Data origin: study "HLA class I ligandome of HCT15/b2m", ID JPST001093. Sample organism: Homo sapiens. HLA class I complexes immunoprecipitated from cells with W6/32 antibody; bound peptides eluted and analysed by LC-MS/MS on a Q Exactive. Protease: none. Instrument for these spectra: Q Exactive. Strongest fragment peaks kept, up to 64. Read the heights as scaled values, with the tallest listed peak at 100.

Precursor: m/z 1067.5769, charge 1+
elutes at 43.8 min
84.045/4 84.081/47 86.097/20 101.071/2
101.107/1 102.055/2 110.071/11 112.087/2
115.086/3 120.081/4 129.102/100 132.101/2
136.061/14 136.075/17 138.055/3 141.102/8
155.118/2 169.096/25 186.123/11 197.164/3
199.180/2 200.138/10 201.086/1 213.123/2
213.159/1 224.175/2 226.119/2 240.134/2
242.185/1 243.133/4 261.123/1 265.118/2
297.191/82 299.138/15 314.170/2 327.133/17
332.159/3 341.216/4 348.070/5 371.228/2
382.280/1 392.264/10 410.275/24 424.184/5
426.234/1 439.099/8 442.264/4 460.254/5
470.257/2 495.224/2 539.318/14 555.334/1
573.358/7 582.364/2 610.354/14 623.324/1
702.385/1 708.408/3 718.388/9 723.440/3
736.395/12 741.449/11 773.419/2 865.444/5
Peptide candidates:
1. YYPAKIEAI - 0.99
Modifications: none; Molecular formula: C52H78N10O14; Monoisotopic mass: 1066.5699 Da; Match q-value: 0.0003; Source protein: PHD finger protein 20-like protein 1 (PHF20L1, A8MW92)
Peak identities: 84.045 = immonium E-H2O | 84.081 = immonium K-NH3 | 86.097 = immonium L/I | 101.107 = immonium K | 102.055 = immonium E | 132.101 = y1 | 136.075 = immonium Y | 297.191 = int(PAK) | 299.138 = a2 | 314.170 = y3-H2O | 327.133 = b2 | 332.159 = int(YPA) | 371.228 = int(KIE) | 410.275 = int(PAKI) | 424.184 = b3 | 442.264 = int(AKIE) | 460.254 = int(YPAK) | 495.224 = b4 | 539.318 = int(PAKIE) | 573.358 = y5 | 610.354 = int(PAKIEA) | 623.324 = b5 | 708.408 = a6 | 718.388 = b6-H2O | 723.440 = y7-H2O | 736.395 = b6 | 741.449 = y7 | 865.444 = b7